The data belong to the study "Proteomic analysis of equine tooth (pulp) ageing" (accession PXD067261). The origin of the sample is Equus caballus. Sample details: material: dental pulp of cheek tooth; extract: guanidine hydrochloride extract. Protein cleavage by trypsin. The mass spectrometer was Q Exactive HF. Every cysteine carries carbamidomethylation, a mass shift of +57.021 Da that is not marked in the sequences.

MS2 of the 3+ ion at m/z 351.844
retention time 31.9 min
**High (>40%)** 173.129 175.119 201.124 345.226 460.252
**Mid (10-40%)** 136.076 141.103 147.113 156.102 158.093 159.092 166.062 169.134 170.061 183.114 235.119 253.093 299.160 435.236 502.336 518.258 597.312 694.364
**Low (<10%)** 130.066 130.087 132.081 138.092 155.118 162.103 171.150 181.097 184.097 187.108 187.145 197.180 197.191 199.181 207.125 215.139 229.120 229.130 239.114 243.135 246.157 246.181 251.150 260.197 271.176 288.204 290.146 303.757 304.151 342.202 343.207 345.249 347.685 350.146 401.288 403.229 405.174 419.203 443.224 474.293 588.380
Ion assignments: a2 (201.12), y4 (460.25), y1 (175.12), y3 (345.23), y5 2+ (299.16), y5 (597.31), internal-PH (235.12), y6 (694.36), y1-NH3 (158.09), internal-HD (253.09), y2 (246.16), internal-PH-CO (207.13), b2 (229.12), y2-NH3 (229.13), y6 2+ (347.69), y4-NH3 (443.22), internal-PHD (350.15)
Possible identities: {"DLMPHDVAR": "almost certain"}
Molecular formula: C44H72N14O14S | Calculated mass: 1052.5073 Da | Bond coverage: 7 of 8 | Neutral mass: 1052.510 Da | Order taken from the database: D1-L2